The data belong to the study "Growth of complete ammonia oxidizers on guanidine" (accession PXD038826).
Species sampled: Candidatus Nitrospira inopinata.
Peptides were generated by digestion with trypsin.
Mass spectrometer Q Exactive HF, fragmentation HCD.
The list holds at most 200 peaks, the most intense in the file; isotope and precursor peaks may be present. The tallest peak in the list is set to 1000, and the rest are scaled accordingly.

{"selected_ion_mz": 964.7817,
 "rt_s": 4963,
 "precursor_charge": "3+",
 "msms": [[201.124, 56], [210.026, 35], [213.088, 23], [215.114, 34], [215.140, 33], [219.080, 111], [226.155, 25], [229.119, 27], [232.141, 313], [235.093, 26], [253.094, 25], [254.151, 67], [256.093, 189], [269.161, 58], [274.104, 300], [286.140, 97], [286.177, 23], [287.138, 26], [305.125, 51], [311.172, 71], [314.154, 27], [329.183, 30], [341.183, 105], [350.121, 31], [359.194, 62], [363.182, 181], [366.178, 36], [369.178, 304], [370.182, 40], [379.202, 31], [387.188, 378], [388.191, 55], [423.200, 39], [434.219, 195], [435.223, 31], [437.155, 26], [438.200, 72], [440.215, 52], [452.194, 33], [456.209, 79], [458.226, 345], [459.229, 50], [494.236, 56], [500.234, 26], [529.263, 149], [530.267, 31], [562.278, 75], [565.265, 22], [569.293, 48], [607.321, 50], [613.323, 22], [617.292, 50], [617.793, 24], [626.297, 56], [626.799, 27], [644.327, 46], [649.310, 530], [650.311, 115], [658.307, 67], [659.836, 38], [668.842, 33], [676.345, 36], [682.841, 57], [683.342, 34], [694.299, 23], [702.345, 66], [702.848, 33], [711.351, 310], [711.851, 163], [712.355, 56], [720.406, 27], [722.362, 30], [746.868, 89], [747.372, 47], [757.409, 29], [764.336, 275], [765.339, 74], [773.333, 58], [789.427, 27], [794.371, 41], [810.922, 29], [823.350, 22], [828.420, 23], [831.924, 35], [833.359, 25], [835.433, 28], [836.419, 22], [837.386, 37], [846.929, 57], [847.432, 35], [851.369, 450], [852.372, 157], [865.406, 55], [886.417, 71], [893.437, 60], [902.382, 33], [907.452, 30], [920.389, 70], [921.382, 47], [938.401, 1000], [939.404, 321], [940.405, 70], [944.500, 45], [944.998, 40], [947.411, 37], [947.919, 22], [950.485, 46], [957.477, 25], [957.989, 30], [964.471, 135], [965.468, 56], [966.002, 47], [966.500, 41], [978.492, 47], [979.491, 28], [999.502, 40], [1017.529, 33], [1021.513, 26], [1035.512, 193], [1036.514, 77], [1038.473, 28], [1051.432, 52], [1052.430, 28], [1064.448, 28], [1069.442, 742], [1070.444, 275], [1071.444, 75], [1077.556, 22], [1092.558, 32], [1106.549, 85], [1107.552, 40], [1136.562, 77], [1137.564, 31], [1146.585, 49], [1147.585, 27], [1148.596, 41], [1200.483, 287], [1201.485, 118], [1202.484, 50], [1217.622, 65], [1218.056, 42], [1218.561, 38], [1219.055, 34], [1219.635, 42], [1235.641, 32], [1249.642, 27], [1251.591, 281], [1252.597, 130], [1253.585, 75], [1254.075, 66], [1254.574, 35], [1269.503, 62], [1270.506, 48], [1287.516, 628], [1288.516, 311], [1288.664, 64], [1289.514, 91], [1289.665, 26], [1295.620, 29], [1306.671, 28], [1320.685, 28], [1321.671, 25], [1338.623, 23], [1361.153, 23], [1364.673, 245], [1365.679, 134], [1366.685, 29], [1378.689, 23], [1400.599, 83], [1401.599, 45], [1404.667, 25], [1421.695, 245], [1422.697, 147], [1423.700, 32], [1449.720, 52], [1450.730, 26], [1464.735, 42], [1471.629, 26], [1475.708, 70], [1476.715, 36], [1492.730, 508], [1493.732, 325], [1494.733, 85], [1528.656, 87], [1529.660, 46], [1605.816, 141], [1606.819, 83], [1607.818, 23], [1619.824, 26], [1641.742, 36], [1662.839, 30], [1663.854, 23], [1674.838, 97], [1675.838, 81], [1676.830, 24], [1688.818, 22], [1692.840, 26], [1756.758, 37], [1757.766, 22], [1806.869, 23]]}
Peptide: [Carbamyl]-ETIAAEDILHDLGAISMMSSDSQAMGR, high
Explained intensity: 78%; Cleavages seen: 24 of 26; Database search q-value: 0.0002; From protein: Urease subunit alpha (ureC, A0A0S4KV95); Organism: Candidatus Nitrospira; Measured neutral mass: 2891.323 Da; Order not shown by the fragments: E1-T2, G26-R27
Peak annotations:
201.124 → int(IS)
215.114 → y2-NH3+
215.140 → int(TI)
219.080 → int(SM)
229.119 → int(DI)
232.141 → y2+
253.094 → int(HD)
256.093 → b2-H2O+
274.104 → b2+
286.140 → int(DLG)
286.177 → int(TIA)
287.138 → int(SQA)
329.183 → int(GAIS)
350.121 → int(SMM)
359.194 → a3+
363.182 → y3+
366.178 → int(LHD)
369.178 → b3-H2O+
370.182 → b3-H2O+ 13C
387.188 → b3+
388.191 → b3+ 13C
423.200 → int(HDLG)
434.219 → y4+
435.223 → y4+ 13C
437.155 → int(SMMS)
440.215 → b4-H2O+
458.226 → b4+
459.229 → b4+ 13C
529.263 → b5+
530.267 → b5+ 13C
562.278 → y5+
617.292 → b11-H2O++
617.793 → b11-H2O++ 13C
626.297 → b11++
626.799 → b11++ 13C
649.310 → y6+
650.311 → y6+ 13C
658.307 → b6+
682.841 → b12++
683.342 → b12++ 13C
702.345 → b13-H2O++
702.848 → b13-H2O++ 13C
711.351 → b13++
711.851 → b13++ 13C
712.355 → b13++ 13C2
746.868 → b14++
747.372 → b14++ 13C
764.336 → y7+
765.339 → y7+ 13C
773.333 → b7+
833.359 → y8-H2O+
846.929 → b16++
847.432 → b16++ 13C
851.369 → y8+
852.372 → y8+ 13C
886.417 → b8+
920.389 → y9-H2O+
938.401 → y9+
939.404 → y9+ 13C
940.405 → y9+ 13C2
947.411 → y18++
947.919 → y18++ 13C
999.502 → b9+
1051.432 → y10-H2O+
1052.430 → y10-H2O+ 13C
1069.442 → y10+
1070.444 → y10+ 13C
1071.444 → y10+ 13C2
1136.562 → b10+
1137.564 → b10+ 13C
1200.483 → y11+
1201.485 → y11+ 13C
1202.484 → y11+ 13C2
1218.056 → y23++
1218.561 → y23++ 13C
1219.055 → y23++ 13C2
1251.591 → b11+
1252.597 → b11+ 13C
1269.503 → y12-H2O+
1270.506 → y12-H2O+ 13C
1287.516 → y12+
1288.516 → y12+ 13C
1289.514 → y12+ 13C2
1364.673 → b12+
1365.679 → b12+ 13C
1366.685 → b12+ 13C2
1400.599 → y13+
1401.599 → y13+ 13C
1421.695 → b13+
1422.697 → b13+ 13C
1423.700 → b13+ 13C2
1464.735 → a14+
1471.629 → y14+
1492.730 → b14+
1493.732 → b14+ 13C
1494.733 → b14+ 13C2
1528.656 → y15+
1529.660 → y15+ 13C
1605.816 → b15+
1606.819 → b15+ 13C
1607.818 → b15+ 13C2
1641.742 → y16+
1674.838 → b16-H2O+
1675.838 → b16-H2O+ 13C
1676.830 → b16-H2O+ 13C2
1692.840 → b16+
1756.758 → y17+
1757.766 → y17+ 13C